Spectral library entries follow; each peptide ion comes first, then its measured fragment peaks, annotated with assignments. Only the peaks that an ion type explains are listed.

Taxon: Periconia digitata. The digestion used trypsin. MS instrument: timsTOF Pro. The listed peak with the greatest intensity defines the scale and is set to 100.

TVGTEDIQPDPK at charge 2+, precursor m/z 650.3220
<pre>
244.165|3.5% "y2"
403.142|2.8% "int(GTED)"
456.243|11.3% "y4"
470.221|2.7% "b5-18"
567.266|2.8% "y5-17"
584.297|11.7% "y5"
585.257|2.3% "b6-18"
697.376|4.9% "y6"
698.337|2.5% "b7-18"
812.406|16.6% "y7"
826.390|7.5% "b8-18"
844.395|5.9% "b8"
941.454|23.6% "b9"
1038.469|6.2% "b10-18"
1042.496|8.7% "y9"
1056.479|8.3% "b10"
1081.509|19.6% "y10-18"
1099.522|100.0% "y10"
1299.636|72.8% "p"
</pre>
Chance of being right: 0.99

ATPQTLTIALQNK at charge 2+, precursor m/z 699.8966
<pre>
499.248|4.2% "b5"
573.326|4.8% "y5"
594.319|4.1% "b6-18"
686.416|3.9% "y6"
787.460|14.3% "y7"
900.547|7.3% "y8"
1001.591|14.6% "y9"
1208.687|17.6% "y11-18"
1226.711|100.0% "y11"
</pre>
Chance of being right: 0.99

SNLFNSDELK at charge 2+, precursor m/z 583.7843
<pre>
315.164|8.4% "b3"
445.205|4.6% "b4-17"
462.233|2.2% "b4"
504.259|5.7% "y4"
573.288|2.6% "y5-18"
591.294|14.0% "y5"
705.336|69.8% "y6"
852.403|100.0% "y7"
965.491|44.1% "y8"
</pre>
Chance of being right: 0.99